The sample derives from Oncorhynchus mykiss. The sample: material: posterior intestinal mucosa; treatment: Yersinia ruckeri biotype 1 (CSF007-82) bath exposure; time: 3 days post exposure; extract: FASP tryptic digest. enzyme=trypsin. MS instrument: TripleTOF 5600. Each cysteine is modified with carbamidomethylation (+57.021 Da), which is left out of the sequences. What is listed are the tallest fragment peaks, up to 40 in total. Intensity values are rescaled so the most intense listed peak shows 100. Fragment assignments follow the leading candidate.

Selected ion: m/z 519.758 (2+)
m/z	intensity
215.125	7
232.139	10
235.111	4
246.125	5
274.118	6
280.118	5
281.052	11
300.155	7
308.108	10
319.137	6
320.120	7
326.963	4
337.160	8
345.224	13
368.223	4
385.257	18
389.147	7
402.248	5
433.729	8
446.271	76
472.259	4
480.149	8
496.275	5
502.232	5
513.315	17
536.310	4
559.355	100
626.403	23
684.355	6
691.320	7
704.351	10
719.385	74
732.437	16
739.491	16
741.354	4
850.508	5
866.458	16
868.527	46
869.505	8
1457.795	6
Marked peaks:
m/z 559.355: y(5)+
m/z 446.271: y(4)+
m/z 719.385: y(6)+
m/z 866.458: y(7)+
m/z 345.224: y(3)+
m/z 308.108: internal FC
m/z 232.139: y(2)+
m/z 433.729: y(7)++
m/z 480.149: b(4)+
m/z 320.120: b(3)+
m/z 215.125: y(4)-NH3++
Proposed peptides:
* GDFCITLGR	almost certain, 99%
PTMs: only the fixed ones
Elemental formula: C44H71N13O14S
Theoretical neutral mass: 1037.4964 Da
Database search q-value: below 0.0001
Precursor neutral mass: 1037.501 Da